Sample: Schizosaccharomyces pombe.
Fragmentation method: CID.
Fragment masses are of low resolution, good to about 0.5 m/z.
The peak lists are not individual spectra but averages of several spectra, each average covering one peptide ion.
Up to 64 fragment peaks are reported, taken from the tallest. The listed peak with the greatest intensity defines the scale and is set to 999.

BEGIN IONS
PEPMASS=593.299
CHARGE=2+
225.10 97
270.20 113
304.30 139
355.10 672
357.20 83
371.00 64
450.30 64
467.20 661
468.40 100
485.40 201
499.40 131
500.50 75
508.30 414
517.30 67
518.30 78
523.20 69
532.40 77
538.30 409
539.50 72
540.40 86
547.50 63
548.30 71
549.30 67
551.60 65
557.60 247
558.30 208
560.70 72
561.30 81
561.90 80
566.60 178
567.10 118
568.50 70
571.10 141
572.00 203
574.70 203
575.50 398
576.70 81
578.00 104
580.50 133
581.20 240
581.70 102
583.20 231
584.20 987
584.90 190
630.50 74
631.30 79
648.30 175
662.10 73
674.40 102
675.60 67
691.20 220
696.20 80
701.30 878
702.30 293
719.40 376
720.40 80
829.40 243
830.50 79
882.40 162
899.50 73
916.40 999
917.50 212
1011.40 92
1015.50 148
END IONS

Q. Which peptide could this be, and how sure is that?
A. GLVSQYAYER, probability 0.99

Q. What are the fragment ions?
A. 270.20 is b3+, 304.30 is y2+, 357.20 is b4+, 467.20 is y3+, 468.40 is y3+ 13C, 485.40 is b5+, 508.30 is y8++, 538.30 is y4+, 584.20 is precursor-H2O++, 631.30 is b6-NH3+, 648.30 is b6+, 701.30 is y5+, 719.40 is b7+, 720.40 is b7+ 13C, 829.40 is y6+, 830.50 is y6+ 13C, 882.40 is b8+, 899.50 is y7-NH3+, 916.40 is y7+, 917.50 is y7+ 13C, 1011.40 is b9+, 1015.50 is y8+

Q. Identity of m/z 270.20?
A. m/z: 270.20 | Ion: b3+ | Description: the first 3 residues (GLV), charge 1+

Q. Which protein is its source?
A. AP-1 complex subunit beta-1 (apl2, O43079), residues 25 to 34.

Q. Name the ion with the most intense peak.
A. The ion y7+ gives the peak at m/z 916.40; it corresponds to the last 7 residues (SQYAYER), charge 1+.

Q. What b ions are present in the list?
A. b3, b4, b5, b6, b7, b8 and b9.